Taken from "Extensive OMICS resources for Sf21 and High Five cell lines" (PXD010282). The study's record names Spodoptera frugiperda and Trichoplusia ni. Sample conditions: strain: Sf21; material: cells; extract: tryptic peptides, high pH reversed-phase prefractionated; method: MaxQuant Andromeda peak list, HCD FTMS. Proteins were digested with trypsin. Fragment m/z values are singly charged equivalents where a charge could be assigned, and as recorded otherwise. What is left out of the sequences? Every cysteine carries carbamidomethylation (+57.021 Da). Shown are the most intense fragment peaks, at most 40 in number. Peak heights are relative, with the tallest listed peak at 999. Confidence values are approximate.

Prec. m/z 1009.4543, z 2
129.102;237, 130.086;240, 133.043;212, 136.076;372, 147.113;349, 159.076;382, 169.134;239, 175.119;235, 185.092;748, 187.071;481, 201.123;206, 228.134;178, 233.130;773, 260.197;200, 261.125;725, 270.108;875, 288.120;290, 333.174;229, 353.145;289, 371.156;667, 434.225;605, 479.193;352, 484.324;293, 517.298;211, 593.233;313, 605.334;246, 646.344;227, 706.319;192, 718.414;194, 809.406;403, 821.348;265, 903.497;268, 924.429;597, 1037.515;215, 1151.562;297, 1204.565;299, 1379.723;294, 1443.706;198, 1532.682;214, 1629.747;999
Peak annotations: 147.113 (y1 +K) | 260.197 (y2 +L) | 517.298 (y4 +EQ) | 646.344 (y5 +E) | 809.406 (y6 +Y) | 924.429 (y7 +D) | 1037.515 (y8 +I) | 1151.562 (y9 +N) | 1532.682 (y11 +YW(+31.99)) | 1629.747 (y12 +P) | 187.071 (b2 +DA) | 288.120 (b3 +T) | 129.102 (y1-H2O) | 130.086 (y1-NH3) | 270.108 (b3-H2O) | 371.156 (b4-H2O) | 159.076 (a2) | 228.134 (int NI) | 233.130 (int PY-CO) | 261.125 (int PY) | 479.193 (int PYW(+31.99)) | 593.233 (int PYW(+31.99)N) | 706.319 (int PYW(+31.99)NI) | 821.348 (int PYW(+31.99)NID) | 136.076 (immonium Y)
Candidate sequences: {"DATTPYW(+31.99)NIDYEEQLK": "90%"}
Molecular formula: C90H128N20O33 | Share of listed intensity explained: 69% | Bond coverage: 12 of 15 | Source protein: tRNA (uracil(54)-C(5))-methyltransferase (SFRICE_004473, A0A2H1UZQ0) | Location: 149-164 | Protein's organism: Spodoptera frugiperda | Precursor neutral mass: 2016.894 Da